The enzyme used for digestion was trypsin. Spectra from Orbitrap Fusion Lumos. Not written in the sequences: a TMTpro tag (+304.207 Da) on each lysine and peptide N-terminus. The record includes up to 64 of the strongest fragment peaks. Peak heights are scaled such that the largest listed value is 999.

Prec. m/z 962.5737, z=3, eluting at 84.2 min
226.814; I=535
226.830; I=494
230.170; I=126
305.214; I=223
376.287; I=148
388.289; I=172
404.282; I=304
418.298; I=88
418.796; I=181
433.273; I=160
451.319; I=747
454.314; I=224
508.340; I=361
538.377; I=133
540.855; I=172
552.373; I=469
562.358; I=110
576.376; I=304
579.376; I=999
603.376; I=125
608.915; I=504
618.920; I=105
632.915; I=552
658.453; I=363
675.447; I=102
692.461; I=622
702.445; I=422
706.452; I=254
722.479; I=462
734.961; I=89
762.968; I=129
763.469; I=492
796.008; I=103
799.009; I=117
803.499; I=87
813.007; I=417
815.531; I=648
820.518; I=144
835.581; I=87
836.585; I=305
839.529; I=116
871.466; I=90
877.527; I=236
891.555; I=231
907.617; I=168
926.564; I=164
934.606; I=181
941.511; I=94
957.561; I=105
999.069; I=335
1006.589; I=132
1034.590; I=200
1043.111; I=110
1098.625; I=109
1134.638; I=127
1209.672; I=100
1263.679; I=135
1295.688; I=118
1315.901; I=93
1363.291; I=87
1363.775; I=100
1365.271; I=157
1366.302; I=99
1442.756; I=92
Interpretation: VKAPVIVQFSN[Ammonia-loss]GGASFIAGK
Posterior probability: 70%
Also possible: none of these [30%]
Neutral mass: 2884.699 Da
Labelled peaks:
451.319 y1+
508.340 y2+
579.376 y3+
692.461 y4+
839.529 y5+
926.564 y6+
1295.688 y11+
1442.756 y12+
404.282 b1+
836.585 b2+
418.796 b2++
907.617 b3+
454.314 b3++
552.373 b5++
608.915 b6++
1315.901 b7+
658.453 b7++
722.479 b8++
796.008 b9++
376.287 a1+
305.214 cleaved tag